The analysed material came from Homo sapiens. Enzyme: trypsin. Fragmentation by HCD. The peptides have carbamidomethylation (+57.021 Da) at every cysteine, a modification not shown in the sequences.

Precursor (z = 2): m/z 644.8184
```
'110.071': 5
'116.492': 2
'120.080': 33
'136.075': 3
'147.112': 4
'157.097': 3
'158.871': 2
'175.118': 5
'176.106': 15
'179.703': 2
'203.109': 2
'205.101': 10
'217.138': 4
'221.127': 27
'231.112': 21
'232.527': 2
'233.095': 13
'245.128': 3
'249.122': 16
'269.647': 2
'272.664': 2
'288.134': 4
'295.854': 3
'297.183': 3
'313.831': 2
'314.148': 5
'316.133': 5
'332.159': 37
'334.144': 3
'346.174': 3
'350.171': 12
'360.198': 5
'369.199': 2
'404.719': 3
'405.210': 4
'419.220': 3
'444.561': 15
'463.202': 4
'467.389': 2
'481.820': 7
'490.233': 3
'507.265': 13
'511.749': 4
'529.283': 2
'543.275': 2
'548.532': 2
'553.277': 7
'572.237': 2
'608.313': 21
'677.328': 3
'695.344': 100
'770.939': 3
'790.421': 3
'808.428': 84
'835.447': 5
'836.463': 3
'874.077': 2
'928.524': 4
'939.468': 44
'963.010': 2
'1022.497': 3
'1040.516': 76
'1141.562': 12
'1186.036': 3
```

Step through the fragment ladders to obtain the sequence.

Precursor m/z 644.8184, charge 2+, neutral mass 1287.622 Da.

y ladder, starting at 19.018 for water plus a proton, read from the C-terminus:
y1 175.118: +156.100 = R
y3 360.198: +185.080 = maybe A + N, or G + Q; order not shown
y4 507.265: +147.067 = F
y5 608.313: +101.048 = T
y6 695.344: +87.031 = S
y7 808.428: +113.084 = L/I
y8 939.468: +131.040 = M
y9 1040.516: +101.048 = T
y10 1141.562: +101.046 = T
How far from the last y ion to MH+? 147.07 = F

b fragments, read from the N-terminus, starting with one proton (1.007):
b2 249.122: +248.115 = maybe F + T; order not shown
b3 350.171: +101.049 = T

Result: FTTMLSTF<gap 185.080>R, incomplete where a mass is shown. Read L as L or I.

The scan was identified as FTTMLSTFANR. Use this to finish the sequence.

AN weighs 185.080, for the gap of 185.080.
The peptide's calculated mass is 1287.628 Da.

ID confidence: 99%
Fragment assignments:
695.34  y6+
808.43  y7+
1040.52  y9+
939.47  y8+
332.16  b3-H2O+
120.08  imm. F
221.13  a2+
231.11  b2-H2O+
608.31  y5+
249.12  b2+
233.10  internal-TM
507.27  y4+
350.17  b3+
1141.56  y10+
205.10  internal-TM-CO
360.20  y3+
316.13  internal-TTM-H2O
175.12  y1+
463.20  b4-H2O+
1022.50  y9-H2O+
334.14  internal-TTM
790.42  y7-H2O+
677.33  y6-H2O+
404.72  y7++